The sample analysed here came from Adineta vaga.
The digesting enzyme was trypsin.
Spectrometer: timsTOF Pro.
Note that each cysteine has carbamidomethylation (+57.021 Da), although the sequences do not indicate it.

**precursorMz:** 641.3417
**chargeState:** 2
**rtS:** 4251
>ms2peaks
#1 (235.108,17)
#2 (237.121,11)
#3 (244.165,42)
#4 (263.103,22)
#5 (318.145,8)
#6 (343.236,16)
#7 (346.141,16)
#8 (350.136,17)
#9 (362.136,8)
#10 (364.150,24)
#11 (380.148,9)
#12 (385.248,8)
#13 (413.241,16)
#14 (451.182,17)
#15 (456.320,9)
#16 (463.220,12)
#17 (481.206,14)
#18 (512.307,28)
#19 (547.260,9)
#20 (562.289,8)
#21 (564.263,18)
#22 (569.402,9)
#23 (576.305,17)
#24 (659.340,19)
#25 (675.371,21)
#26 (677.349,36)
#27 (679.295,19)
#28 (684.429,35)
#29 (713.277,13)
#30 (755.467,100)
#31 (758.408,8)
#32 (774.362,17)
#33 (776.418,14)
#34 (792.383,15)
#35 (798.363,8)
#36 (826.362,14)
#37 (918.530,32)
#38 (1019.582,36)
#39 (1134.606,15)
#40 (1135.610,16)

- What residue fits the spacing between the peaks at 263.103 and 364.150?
  The difference is 101.047, which corresponds to threonine (T), residue mass 101.048.

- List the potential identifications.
  * FDTYADLLVPK | 0.99

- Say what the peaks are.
  244.17 is y2 | 343.24 is y3 | 456.32 is y4 | 569.40 is y5 | 684.43 is y6 | 755.47 is y7 | 918.53 is y8 | 1019.58 is y9 | 1134.61 is y10 | 263.10 is b2 | 364.15 is b3 | 713.28 is b6 | 826.36 is b7 | 346.14 is b3-H2O | 235.11 is a2 | 798.36 is a7 | 350.14 is internal YAD | 362.14 is internal DTY-H2O | 380.15 is internal DTY | 413.24 is internal ADLL | 451.18 is internal DTYA | 463.22 is internal YADL | 1135.61 is y10 M+1

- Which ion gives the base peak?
  The identity of the m/z 755.467 peak is y7: the last 7 residues (ADLLVPK), charge 1+.

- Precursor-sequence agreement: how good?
  The calculated m/z equals 641.3399; accordingly, the error equals +2.8 ppm.